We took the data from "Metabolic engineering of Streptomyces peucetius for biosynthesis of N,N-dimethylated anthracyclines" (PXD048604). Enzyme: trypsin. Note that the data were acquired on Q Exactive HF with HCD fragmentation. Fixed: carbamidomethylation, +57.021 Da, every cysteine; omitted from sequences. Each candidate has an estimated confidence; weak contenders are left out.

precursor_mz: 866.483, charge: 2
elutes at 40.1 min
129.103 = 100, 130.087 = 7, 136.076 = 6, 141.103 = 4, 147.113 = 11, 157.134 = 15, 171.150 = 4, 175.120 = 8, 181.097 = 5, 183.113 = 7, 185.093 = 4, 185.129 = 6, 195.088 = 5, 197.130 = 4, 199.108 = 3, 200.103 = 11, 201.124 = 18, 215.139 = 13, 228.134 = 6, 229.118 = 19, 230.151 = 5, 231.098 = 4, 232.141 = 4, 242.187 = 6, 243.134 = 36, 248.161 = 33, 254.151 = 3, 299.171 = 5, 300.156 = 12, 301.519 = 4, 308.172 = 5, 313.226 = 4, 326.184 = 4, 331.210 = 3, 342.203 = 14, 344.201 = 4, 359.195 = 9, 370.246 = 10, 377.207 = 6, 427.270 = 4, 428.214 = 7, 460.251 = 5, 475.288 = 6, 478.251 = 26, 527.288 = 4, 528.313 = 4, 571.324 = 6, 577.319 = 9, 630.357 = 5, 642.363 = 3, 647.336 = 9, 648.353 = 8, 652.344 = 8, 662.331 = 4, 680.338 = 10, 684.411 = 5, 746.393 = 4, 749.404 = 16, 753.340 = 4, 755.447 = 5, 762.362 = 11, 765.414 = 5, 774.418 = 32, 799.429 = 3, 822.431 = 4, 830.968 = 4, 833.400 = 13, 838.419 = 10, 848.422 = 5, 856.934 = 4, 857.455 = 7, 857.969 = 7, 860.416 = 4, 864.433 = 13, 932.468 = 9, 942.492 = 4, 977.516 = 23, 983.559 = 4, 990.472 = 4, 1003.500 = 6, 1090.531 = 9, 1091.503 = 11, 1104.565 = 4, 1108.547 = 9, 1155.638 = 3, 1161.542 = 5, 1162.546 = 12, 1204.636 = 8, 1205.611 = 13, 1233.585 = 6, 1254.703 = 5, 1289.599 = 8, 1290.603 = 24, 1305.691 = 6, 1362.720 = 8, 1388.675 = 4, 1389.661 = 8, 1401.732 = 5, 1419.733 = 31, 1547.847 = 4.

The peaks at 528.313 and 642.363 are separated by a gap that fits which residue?
A difference of 114.050 is observed; it matches asparagine (N), residue mass 114.043.

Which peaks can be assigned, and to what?
147.113 y1 | 248.161 y2 | 377.207 y3 | 478.251 y4 | 577.319 y5 | 648.353 y6 | 749.404 y7 | 864.433 y8 | 977.516 y9 | 1204.636 y11 | 1305.691 y12 | 1362.720 y13 | 1419.733 y14 | 1547.847 y15 | 774.418 y15++ | 830.968 y16++ | 185.129 b2 | 313.226 b3 | 370.246 b4 | 427.270 b5 | 528.313 b6 | 642.363 b7 | 755.447 b8 | 983.559 b10 | 1155.638 b12 | 1254.703 b13 | 129.103 y1-H2O | 130.087 y1-NH3 | 230.151 y2-H2O | 359.195 y3-H2O | 630.357 y6-H2O | 1401.732 y14-H2O | 765.414 y15-H2O++ | 157.134 a2 | 857.969 precursor-NH3++

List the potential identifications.
ALKGGTNILDTAVTETK [very high]
Probably co-isolated: IEVVGAATEDDAVEVGR [z=2] - 175.120 y1 | 232.141 y2 | 243.134 b2 | 331.210 y3 | 342.203 b3 | 460.251 y4 | 860.416 y8 | 1161.542 y11 | 1289.599 y13 | 1388.675 y14